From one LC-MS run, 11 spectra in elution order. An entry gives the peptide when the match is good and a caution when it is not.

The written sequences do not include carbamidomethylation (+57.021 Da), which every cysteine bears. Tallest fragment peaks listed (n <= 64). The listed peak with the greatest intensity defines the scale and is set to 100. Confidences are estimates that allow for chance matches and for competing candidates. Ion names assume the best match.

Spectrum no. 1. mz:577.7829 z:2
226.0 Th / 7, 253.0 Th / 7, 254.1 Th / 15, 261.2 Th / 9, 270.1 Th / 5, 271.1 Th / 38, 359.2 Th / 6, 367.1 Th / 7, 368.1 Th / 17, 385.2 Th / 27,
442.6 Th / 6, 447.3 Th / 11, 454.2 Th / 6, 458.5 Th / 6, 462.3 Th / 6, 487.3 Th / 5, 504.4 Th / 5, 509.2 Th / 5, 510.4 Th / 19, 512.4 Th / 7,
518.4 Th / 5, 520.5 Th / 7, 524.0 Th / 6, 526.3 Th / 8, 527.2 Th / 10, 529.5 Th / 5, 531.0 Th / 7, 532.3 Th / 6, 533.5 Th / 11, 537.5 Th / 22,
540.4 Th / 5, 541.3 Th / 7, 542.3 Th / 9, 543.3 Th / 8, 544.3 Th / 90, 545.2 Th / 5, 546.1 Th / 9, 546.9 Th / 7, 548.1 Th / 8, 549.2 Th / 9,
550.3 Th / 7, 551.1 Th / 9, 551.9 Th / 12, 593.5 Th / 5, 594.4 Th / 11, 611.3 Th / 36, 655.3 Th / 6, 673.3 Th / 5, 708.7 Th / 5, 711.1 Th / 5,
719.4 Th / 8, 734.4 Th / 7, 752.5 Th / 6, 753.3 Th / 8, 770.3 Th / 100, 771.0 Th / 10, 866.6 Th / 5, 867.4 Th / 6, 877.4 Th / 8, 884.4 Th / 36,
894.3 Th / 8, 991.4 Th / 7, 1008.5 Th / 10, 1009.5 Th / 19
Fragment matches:
261.2	y2+
447.3	y3+
544.3	y4+
673.3	y5+
770.3	y6+
884.4	y7+
271.1	b2+
385.2	b3+
611.3	b5+
894.3	b7+
1008.5	b8+
527.2	y4-NH3+
655.3	y5-H2O+
753.3	y6-NH3+
867.4	y7-NH3+
253.0	b2-H2O+
254.1	b2-NH3+
367.1	b3-H2O+
368.1	b3-NH3+
877.4	b7-NH3+
991.4	b8-NH3+
454.2	a4+
545.2	y4+ 13C
Match: (fo)-KNNPEPWNK (confidence 0.70) or K(fo)NNPEPWNK (confidence 0.15)
Observed mass: 1153.551 Da

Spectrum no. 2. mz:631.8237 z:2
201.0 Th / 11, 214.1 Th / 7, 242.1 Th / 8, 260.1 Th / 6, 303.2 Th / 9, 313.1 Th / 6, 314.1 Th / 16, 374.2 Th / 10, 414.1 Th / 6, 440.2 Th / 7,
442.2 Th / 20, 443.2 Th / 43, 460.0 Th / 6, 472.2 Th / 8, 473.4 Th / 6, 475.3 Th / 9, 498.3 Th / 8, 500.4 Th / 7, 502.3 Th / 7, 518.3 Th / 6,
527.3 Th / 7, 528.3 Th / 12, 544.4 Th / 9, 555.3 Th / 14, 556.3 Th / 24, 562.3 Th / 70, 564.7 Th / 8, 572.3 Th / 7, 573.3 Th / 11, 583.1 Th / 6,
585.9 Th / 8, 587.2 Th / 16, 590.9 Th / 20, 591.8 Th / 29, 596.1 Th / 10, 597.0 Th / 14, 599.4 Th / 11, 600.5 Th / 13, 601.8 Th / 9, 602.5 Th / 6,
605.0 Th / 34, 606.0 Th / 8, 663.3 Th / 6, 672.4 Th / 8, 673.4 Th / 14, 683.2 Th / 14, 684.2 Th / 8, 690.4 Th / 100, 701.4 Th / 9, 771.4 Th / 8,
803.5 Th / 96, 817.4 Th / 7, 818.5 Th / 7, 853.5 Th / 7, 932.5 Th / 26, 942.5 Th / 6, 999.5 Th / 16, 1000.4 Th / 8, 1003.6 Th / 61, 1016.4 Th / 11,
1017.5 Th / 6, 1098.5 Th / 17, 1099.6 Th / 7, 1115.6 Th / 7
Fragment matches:
374.2	y4+
475.3	y5+
562.3	y6+
690.4	y7+
803.5	y8+
932.5	y9+
1003.6	y10+
502.3	y10++
260.1	b2+
573.3	b5+
701.4	b6+
1017.5	b10+
544.4	y6-H2O+
672.4	y7-H2O+
242.1	b2-H2O+
313.1	b3-H2O+
314.1	b3-NH3+
442.2	b4-H2O+
443.2	b4-NH3+
555.3	b5-H2O+
556.3	b5-NH3+
771.4	b7-NH3+
942.5	b9-H2O+
999.5	b10-H2O+
1098.5	b11-H2O+
303.2	y3+ or a3+
673.4	y7-NH3+ or a6+
1000.4	b10-H2O+ 13C
Match: QMAEIQSTAGVK (confidence 0.99)
Observed mass: 1261.633 Da

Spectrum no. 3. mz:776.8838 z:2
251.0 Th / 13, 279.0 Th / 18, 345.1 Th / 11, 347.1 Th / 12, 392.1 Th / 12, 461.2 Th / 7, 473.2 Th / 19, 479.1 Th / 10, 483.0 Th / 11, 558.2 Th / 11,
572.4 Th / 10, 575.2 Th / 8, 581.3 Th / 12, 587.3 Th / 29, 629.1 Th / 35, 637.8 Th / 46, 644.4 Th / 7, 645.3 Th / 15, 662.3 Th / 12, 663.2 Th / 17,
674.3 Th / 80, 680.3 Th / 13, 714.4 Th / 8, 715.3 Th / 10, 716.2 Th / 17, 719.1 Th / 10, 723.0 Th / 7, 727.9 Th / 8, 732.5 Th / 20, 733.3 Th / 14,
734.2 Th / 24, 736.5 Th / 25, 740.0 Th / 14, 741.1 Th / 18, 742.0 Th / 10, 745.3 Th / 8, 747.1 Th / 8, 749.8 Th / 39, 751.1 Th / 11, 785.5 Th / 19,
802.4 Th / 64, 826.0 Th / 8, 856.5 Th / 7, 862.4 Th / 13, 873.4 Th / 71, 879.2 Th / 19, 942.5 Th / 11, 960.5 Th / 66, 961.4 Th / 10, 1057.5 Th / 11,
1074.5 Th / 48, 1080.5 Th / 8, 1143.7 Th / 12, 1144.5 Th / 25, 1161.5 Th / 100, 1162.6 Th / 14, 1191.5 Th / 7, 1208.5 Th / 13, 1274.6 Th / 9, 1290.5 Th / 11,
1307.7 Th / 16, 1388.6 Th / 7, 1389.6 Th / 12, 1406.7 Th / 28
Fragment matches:
345.1	y3+
473.2	y5+
587.3	y6+
674.3	y7+
802.4	y8+
873.4	y9+
960.5	y10+
1074.5	y11+
1161.5	y12+
581.3	y12++
1274.6	y13+
637.8	y13++
279.0	b2+
392.1	b3+
479.1	b4+
680.3	b6+
879.2	b8+
1080.5	b10+
1208.5	b12+
1307.7	b13+
1406.7	b14+
856.5	y9-NH3+
942.5	y10-H2O+
1144.5	y12-NH3+
572.4	y12-H2O++
461.2	b4-H2O+
575.2	b5-H2O+
662.3	b6-H2O+
663.2	b6-NH3+
862.4	b8-NH3+
1191.5	b12-NH3+
1290.5	b13-NH3+
1388.6	b14-H2O+
1389.6	b14-NH3+
251.0	a2+
961.4	y10+ 13C
1162.6	y12+ 13C
Match: N(deam)YISNSAQSNGAVVK (confidence 0.98)
Observed mass: 1551.753 Da

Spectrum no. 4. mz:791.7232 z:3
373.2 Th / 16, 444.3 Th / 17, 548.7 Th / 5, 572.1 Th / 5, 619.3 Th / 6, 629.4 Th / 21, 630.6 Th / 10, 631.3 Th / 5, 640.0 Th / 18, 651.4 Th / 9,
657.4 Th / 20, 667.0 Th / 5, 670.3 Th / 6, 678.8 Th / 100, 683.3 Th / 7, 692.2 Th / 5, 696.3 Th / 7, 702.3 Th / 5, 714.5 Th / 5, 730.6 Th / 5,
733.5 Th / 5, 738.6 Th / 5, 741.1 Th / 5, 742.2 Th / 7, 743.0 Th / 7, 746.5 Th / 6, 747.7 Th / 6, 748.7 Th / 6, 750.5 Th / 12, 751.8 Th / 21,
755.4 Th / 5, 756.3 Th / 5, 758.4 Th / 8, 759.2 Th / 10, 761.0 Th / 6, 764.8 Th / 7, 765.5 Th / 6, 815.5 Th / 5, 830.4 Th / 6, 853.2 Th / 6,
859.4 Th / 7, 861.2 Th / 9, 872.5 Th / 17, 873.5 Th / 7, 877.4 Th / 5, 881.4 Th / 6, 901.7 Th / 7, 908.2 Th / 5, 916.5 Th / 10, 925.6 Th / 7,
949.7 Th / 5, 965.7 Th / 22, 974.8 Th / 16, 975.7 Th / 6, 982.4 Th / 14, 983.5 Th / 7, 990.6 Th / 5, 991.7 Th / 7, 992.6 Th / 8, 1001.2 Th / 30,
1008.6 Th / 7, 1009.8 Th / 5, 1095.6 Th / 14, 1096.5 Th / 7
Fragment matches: none
Match: no confident match
Observed mass: 2372.148 Da

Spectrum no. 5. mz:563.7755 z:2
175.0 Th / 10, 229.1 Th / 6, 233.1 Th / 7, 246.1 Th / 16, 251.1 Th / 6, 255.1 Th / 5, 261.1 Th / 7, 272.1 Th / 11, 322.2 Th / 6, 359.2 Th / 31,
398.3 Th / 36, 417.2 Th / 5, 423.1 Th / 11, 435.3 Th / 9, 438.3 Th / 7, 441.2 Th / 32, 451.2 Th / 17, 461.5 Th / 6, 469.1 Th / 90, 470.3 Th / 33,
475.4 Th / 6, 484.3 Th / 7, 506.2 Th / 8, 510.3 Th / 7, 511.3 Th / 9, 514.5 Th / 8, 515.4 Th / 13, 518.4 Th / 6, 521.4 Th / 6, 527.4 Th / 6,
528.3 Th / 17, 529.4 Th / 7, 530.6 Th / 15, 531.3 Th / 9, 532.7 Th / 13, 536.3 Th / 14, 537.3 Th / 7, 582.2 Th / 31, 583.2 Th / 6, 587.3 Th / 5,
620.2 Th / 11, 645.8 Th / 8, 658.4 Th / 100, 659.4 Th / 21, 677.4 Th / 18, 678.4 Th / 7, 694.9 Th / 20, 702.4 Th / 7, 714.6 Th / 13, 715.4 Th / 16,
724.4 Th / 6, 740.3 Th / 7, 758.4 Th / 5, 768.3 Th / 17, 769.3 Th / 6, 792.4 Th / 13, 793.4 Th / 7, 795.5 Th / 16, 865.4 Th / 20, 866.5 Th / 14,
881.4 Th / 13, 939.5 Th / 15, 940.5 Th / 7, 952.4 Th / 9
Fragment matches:
175.0	y1+
246.1	y2+
359.2	y3+
658.4	y5+
795.5	y6+
398.3	y6++
484.3	y8++
469.1	b4+
582.2	b5+
768.3	b6+
881.4	b7+
952.4	b8+
229.1	y2-NH3+
527.4	y4-H2O+
528.3	y4-NH3+
451.2	b4-H2O+
740.3	a6+
441.2	b7++ or a4+
470.3	b4+ 13C
529.4	y4-NH3+ 13C
583.2	b5+ 13C
659.4	y5+ 13C
769.3	b6+ 13C
Match: (fo)-MGDHLWIAR (confidence 0.90)
Protein: Glutamine synthetase (Glul, P15105)
Residues: 214-222
Protein's organism: Mus musculus
Observed mass: 1125.536 Da

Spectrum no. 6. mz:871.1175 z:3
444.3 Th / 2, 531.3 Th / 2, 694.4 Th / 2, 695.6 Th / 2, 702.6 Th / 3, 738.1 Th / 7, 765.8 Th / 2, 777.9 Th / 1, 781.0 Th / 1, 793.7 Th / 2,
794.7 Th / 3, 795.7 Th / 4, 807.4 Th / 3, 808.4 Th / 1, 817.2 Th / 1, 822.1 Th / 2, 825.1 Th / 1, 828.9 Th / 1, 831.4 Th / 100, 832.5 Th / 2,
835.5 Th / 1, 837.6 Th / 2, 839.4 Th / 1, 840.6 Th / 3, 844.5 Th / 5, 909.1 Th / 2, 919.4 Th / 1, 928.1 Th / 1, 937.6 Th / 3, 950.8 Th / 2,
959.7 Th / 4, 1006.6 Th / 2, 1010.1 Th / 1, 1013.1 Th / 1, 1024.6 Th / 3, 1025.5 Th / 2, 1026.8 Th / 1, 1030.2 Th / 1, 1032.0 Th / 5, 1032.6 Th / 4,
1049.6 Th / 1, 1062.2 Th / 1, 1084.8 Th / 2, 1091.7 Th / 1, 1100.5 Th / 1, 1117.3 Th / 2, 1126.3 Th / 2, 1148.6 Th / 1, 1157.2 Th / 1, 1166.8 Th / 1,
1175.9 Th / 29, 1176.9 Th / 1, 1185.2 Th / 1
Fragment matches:
531.3	y5+
694.4	y6+
937.6	y9+
1024.6	y10+
807.4	b9+
702.6	b16++
738.1	b17++
909.1	b21++
1084.8	b24++
1006.6	y10-H2O+
1175.9	b26-H2O++
808.4	b9+ 13C
1025.5	y10+ 13C
Match: QGLP(ox)GPP(ox)GAP(ox)GLNAAGAISAATYSTVPK (confidence 0.30)
Observed mass: 2610.331 Da

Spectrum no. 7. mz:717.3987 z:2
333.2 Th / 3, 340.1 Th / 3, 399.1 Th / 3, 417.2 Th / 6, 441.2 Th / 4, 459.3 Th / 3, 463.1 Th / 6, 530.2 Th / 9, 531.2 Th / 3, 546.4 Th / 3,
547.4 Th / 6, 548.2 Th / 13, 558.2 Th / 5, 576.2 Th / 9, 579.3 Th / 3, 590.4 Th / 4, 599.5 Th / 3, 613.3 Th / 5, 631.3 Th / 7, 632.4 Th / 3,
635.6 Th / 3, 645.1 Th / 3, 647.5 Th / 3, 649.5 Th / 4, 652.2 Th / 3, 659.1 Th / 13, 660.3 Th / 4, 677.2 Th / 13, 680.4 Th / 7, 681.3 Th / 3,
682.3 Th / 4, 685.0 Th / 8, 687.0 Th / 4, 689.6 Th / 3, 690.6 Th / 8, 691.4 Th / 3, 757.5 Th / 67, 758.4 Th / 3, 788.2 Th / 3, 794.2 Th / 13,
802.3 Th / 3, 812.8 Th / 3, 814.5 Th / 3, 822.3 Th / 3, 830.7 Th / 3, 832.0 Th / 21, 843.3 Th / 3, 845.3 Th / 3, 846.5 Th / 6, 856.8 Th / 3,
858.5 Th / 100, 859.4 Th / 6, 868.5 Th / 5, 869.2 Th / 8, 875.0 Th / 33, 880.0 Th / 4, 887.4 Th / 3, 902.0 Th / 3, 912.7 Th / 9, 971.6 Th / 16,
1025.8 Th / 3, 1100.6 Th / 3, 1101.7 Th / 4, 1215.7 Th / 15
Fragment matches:
333.2	y3+
547.4	y5+
757.5	y7+
858.5	y8+
971.6	y9+
1100.6	y10+
1215.7	y11+
463.1	b4+
576.2	b5+
677.2	b6+
887.4	b8+
1101.7	b10+
530.2	y5-NH3+
558.2	b5-H2O+
548.2	a5+
531.2	y5-NH3+ 13C
758.4	y7+ 13C
Match: FAS(fo)EITPITISVK (confidence 0.75) or (fo)-FASEITPITISVK (confidence 0.10)
Protein: Acetyl-CoA acetyltransferase, mitochondrial (Acat1, Q8QZT1)
Residues: 228-240
Protein's organism: Mus musculus
Observed mass: 1432.783 Da

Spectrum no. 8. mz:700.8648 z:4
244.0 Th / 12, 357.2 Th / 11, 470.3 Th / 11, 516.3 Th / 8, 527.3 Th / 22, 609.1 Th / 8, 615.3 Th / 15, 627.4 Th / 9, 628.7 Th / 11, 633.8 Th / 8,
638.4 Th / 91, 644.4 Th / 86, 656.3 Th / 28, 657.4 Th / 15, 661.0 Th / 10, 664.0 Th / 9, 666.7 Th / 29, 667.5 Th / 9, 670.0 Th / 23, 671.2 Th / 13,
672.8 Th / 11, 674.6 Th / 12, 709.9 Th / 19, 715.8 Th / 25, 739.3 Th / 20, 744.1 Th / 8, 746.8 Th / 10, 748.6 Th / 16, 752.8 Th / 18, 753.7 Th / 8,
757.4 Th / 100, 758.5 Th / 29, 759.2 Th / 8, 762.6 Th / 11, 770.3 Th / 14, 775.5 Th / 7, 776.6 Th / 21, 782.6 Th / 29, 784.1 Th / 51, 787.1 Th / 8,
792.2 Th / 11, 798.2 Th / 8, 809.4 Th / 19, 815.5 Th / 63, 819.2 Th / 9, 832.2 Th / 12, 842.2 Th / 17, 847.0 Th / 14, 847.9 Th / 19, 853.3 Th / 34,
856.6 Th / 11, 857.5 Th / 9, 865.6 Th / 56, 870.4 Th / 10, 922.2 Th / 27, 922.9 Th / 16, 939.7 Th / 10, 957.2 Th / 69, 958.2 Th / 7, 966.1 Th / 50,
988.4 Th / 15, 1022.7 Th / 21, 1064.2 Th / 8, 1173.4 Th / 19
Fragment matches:
244.0	y2+
357.2	y3+
527.3	y5+
656.3	y6+
757.4	y7+
870.4	y8+
759.2	y20+++
739.3	b6+
627.4	b10++
748.6	b12++
784.1	b13++
865.6	b14++
922.9	b15++
966.1	b16++
815.5	b21+++
853.3	b22+++
1064.2	b18-H2O++
644.4	b16+++ or y12-H2O++
1022.7	b17++ or y18-H2O++
657.4	y6+ 13C
758.5	y7+ 13C
Match: IQFHNVKPECLD(me)AYNSLTEAVLPK (confidence 0.60) or IQFHNVKPE(me)CLDAYNSLTEAVLPK (confidence 0.20) or IQFHNVK(me)PECLDAYNSLTEAVLPK (confidence 0.10)
Observed mass: 2799.430 Da

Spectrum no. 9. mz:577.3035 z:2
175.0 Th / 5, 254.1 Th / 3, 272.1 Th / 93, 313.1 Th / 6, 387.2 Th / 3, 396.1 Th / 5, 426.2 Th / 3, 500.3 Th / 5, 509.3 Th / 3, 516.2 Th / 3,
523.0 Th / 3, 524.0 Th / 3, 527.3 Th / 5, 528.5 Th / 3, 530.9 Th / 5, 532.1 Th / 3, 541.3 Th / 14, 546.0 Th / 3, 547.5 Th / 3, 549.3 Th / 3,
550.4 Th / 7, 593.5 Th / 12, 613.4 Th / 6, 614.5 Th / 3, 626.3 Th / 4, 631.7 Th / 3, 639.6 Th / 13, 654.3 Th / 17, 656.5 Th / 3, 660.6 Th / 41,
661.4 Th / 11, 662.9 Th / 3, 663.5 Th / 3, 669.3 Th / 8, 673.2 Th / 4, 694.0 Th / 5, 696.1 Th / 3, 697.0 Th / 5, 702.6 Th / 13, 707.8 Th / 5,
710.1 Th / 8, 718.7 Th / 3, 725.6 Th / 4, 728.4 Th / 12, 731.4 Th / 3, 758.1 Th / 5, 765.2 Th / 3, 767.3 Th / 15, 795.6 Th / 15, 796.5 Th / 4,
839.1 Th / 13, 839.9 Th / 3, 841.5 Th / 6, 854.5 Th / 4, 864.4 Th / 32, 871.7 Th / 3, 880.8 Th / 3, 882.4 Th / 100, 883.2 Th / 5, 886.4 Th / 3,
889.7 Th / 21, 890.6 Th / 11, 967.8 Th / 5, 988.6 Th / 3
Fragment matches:
272.1	y2+
387.2	y3+
500.3	y4+
613.4	y5+
728.4	y6+
841.5	y7+
988.6	y8+
313.1	b2+
426.2	b3+
541.3	b4+
654.3	b5+
767.3	b6+
882.4	b7+
254.1	y2-H2O+
864.4	b7-H2O+
626.3	a5+
614.5	y5+ 13C
Match: (fo)-HFLDIIDPR (confidence 0.90)
Observed mass: 1152.592 Da

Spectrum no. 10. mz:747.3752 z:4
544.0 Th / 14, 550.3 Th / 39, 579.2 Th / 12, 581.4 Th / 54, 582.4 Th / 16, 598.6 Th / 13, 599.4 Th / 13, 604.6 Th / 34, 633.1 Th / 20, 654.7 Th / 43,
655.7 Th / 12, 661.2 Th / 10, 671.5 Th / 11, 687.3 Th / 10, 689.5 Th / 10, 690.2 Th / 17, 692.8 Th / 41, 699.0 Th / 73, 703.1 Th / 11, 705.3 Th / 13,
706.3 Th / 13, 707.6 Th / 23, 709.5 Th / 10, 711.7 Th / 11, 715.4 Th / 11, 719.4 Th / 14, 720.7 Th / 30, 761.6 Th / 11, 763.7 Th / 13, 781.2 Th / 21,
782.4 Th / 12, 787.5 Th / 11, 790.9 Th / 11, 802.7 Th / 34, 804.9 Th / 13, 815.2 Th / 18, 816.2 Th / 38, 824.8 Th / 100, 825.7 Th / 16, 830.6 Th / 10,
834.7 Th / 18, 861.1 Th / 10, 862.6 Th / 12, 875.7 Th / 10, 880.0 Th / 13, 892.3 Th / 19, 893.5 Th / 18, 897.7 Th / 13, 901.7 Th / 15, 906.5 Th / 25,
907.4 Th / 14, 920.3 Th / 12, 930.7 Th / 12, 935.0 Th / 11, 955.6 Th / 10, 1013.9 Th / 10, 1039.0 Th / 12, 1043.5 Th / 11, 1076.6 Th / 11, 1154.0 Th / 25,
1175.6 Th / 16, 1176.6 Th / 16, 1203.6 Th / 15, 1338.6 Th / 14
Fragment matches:
581.4	y5+
654.7	y12++
690.2	y13++
824.8	y16++
550.3	y16+++
604.6	y17+++
955.6	y18++
699.0	y20+++
706.3	b6+
892.3	b7+
1076.6	b9+
1175.6	b10+
1338.6	b11+
582.4	y5+ 13C
Match: MDTDQDWPSVYPTAAPFKPSAVPLPVR as its M+1 isotope (confidence 0.90)
Protein: Small ribosomal subunit protein mS35 (Mrps35, Q8BJZ4)
Residues: 57-83
Protein's organism: Mus musculus
Observed mass: 2985.472 Da (M+1 peak)

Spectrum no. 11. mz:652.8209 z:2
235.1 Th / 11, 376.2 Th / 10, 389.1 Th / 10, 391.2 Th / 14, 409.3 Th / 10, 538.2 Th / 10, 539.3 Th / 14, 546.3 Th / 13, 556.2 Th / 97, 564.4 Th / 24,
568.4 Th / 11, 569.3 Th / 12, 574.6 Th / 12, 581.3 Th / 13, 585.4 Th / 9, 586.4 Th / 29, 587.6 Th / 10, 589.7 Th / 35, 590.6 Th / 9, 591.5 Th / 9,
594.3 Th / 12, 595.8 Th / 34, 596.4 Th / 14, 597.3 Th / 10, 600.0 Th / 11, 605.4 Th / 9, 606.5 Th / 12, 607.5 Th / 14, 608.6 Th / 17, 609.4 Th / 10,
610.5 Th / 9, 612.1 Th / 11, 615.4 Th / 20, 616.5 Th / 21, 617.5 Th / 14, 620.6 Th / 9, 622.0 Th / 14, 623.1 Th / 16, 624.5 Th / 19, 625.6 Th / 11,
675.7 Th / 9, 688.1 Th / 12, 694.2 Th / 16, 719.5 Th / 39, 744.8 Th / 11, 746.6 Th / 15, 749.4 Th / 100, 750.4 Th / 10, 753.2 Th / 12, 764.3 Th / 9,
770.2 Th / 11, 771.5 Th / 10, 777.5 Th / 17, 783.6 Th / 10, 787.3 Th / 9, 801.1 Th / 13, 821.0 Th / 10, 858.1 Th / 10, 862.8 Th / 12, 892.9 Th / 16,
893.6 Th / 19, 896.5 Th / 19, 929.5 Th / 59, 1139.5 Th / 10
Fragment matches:
409.3	y3+
556.2	y4+
719.5	y5+
929.5	y7+
376.2	b3+
586.4	b5+
749.4	b6+
896.5	b7+
1139.5	b9+
391.2	y3-H2O+
538.2	y4-H2O+
568.4	b5-H2O+
235.1	a2+
750.4	b6+ 13C
Match: DFLPLYFGWF (confidence 0.99)
Observed mass: 1303.627 Da

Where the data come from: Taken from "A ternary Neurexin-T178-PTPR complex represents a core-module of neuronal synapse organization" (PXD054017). The study covers Mus musculus and Rattus norvegicus. Digestion: trypsin. Fragment m/z values are accurate only to about 0.5.